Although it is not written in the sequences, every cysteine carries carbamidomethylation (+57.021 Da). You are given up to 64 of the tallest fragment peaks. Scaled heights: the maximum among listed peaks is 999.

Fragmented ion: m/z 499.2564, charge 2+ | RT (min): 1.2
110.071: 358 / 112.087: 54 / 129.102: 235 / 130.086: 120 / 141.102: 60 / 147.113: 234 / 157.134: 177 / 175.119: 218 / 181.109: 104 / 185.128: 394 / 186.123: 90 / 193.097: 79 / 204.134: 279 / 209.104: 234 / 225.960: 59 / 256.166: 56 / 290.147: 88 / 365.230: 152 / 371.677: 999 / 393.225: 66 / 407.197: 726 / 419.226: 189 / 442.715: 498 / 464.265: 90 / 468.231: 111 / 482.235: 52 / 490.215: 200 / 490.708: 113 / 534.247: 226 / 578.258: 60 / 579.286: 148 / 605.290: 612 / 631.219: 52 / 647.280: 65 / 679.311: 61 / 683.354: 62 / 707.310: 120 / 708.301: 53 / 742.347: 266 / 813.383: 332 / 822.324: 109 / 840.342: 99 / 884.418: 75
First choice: LAAHADSQGK 99%
Error: -0.6 ppm
Share of listed intensity explained: 81%
Cleavages seen: 8 of 9
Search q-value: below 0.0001
Neutral mass: 996.498 Da
Residues whose order the peaks leave open: S7-Q8
Fragment matches: y1 = 147.113; y2 = 204.134; y4 = 419.226; y5 = 534.247; y6 = 605.290; y7 = 742.347; y7(2+) = 371.677; y8 = 813.383; y8(2+) = 407.197; y9 = 884.418; y9(2+) = 442.715; b2 = 185.128; b3 = 256.166; b4 = 393.225; b5 = 464.265; b6 = 579.286; b6(2+) = 290.147; y1-H2O = 129.102; y1-NH3 = 130.086; y2-H2O = 186.123; a2 = 157.134; a4 = 365.230; int(AH-CO) = 181.109; int(AH) = 209.104; imm(H) = 110.071

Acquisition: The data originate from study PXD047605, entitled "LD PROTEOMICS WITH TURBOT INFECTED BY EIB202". This one is from Scophthalmus maximus. Recorded for this sample: material: liver lipid droplets; time: 48 hours post-injection; treatment: PBS injection (control). The digest was prepared with trypsin. Measured on Q Exactive HF (HCD).